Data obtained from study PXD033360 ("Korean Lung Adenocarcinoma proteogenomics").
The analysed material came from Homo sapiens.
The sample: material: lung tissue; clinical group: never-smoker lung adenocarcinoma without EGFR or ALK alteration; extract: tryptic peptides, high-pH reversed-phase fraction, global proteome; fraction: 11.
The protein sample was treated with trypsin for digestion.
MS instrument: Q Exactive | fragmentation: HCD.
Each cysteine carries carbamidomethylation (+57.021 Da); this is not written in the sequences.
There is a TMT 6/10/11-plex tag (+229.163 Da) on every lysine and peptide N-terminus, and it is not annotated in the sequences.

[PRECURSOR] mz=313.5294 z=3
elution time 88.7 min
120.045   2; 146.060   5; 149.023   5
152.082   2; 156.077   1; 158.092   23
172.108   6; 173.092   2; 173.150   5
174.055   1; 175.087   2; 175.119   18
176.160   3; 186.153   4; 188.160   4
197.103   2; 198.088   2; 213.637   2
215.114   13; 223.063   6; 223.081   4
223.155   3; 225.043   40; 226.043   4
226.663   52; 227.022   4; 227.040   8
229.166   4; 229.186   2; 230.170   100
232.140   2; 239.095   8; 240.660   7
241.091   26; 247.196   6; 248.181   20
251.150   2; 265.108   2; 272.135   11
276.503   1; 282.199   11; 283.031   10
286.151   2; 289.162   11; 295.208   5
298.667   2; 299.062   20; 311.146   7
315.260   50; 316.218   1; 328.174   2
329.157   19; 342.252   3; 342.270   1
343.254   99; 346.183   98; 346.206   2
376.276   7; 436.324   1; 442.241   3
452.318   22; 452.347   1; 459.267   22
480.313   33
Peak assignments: 158.092 [y1-NH3]; 175.119 [y1]; 215.114 [y2-NH3]; 223.155 [internal-HL-CO]; 230.170 [whole tag]; 232.140 [y2]; 240.660 [b2²⁺]; 251.150 [internal-HL]; 272.135 [y3-NH3]; 289.162 [y3]; 298.667 [y6²⁺]; 315.260 [a1]; 328.174 [y4-H2O]; 329.157 [y4-NH3]; 343.254 [b1]; 346.183 [y4]; 442.241 [y5-NH3]; 452.318 [a2]; 459.267 [y5]; 480.313 [b2]
ID: LHLGGGR
Estimated probability: 0.99
Other contenders: none
Modifications: only the fixed ones | Formula: C38[13C]4H72N13[15N]O10 | Error: +0.4 ppm | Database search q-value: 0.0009 | Source protein: Semaphorin-4C (SEMA4C, Q9C0C4) | Location: 776-782 | Organism: Homo sapiens | Precursor neutral mass: 937.566 Da | Residues the ladder does not order: none